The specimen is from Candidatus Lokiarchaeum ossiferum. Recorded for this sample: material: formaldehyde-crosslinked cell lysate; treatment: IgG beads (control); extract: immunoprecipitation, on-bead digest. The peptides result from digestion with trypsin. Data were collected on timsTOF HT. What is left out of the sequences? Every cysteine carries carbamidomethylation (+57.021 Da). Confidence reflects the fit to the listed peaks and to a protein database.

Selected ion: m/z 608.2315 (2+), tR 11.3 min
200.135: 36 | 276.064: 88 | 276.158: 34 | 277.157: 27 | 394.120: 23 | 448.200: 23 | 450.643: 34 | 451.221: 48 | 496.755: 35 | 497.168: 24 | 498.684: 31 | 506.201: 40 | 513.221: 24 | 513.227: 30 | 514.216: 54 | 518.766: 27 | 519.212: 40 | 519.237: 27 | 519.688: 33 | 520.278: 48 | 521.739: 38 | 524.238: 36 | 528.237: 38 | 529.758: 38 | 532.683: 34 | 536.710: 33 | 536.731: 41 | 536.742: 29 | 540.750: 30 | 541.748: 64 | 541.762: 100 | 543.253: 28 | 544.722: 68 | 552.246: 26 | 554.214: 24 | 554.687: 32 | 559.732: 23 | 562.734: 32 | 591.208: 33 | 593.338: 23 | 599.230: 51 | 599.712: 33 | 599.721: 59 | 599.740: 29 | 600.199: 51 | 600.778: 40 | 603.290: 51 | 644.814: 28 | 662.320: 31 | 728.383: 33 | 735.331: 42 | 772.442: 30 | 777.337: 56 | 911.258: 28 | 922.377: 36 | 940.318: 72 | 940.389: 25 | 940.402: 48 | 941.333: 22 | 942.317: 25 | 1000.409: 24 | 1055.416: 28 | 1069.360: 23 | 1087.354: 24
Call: CDYDDRDEK, almost certain, 99%
Elemental formula: C47H70N14O22S; Theoretical neutral mass: 1214.4510 Da; Cleavages seen: 6 of 8; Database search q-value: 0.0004; Source protein: threonine--tRNA ligase (NEF87_001418, A0ABY6HNP2); Protein positions: 591-599; Residues the ladder does not order: D5-D7
Fragment matches:
276.064 b2
276.158 y2
519.212 y8-H2O^2
599.230 precursor-H2O^2
599.721 precursor-NH3^2
662.320 y5
777.337 y6
922.377 y7-H2O
940.318 b7
940.402 y7
1055.416 y8
1069.360 b8